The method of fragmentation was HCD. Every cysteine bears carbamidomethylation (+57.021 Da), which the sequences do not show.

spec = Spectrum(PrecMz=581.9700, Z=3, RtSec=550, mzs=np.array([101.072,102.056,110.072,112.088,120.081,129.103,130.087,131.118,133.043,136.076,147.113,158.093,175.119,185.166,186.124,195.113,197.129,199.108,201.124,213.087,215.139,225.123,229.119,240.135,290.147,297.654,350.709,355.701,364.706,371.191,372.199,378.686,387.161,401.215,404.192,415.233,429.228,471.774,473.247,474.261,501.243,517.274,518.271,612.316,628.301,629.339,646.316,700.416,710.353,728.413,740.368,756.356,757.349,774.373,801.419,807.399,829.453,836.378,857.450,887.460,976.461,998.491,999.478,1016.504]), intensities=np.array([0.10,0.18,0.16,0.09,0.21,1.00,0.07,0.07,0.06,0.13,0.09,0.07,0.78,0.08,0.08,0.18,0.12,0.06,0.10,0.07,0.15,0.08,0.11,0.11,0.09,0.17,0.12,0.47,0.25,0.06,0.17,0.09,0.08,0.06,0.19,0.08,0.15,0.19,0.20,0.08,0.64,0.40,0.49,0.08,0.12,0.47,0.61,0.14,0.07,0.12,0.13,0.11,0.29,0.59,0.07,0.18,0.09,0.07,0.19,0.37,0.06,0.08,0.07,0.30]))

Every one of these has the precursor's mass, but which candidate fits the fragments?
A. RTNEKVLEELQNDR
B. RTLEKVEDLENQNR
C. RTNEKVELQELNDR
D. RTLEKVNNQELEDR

Result: C, RTNEKVELQELNDR. Series b and y, matched ions: 10 for A, 2 for B, 15 for C and 3 for D.

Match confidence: 99%
Ion assignments: {"imm Q": 101.072, "imm E": 102.056, "imm R-NH3": 112.088, "y1-NH3": 158.093, "y1": 175.119, "int. VE-CO": 201.124, "int. VE": 229.119, "y2": 290.147, "b6-H2O++": 355.701, "b6++": 364.706, "int. ELQ": 371.191, "b3": 372.199, "y6-H2O++": 378.686, "y3-NH3": 387.161, "y3": 404.192, "b7++": 429.228, "a4": 473.247, "b4": 501.243, "y4": 517.274, "b5-NH3": 612.316, "y5-H2O": 628.301, "b5": 629.339, "y5": 646.316, "a6": 700.416, "b6": 728.413, "y6-NH3": 757.349, "y6": 774.373, "a7": 829.453, "b7": 857.450, "y7": 887.460, "y8-H2O": 998.491, "y8-NH3": 999.478, "y8": 1016.504}